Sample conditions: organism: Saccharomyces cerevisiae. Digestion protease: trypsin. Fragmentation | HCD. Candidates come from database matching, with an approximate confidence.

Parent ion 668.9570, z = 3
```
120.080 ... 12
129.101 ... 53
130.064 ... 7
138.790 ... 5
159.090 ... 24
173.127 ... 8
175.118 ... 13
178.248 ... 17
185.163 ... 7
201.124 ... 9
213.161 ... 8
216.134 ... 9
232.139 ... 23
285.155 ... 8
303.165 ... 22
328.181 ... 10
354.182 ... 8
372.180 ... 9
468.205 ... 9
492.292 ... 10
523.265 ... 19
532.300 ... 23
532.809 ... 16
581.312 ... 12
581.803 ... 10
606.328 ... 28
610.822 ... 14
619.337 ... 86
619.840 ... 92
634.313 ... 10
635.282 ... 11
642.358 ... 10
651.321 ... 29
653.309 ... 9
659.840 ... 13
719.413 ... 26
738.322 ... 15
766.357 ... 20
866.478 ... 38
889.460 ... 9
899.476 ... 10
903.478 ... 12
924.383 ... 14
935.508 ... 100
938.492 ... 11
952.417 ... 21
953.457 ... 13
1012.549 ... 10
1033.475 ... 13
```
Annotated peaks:
y1 175.118
y4 523.265
y5 651.321
y6 766.357
y7 952.417
b6 738.322
b7 924.383
y7-17(2+) 468.205
a2 216.134
a3 303.165
imm F 120.080
imm W 159.090
Interpretation: KDSEFMWEWDQGYQR [0.99]
PTMs: none
Theoretical neutral mass: 2003.8472 Da
Share of listed intensity explained: 21%
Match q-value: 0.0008
Order taken from the database: K1-M6, G12-Q14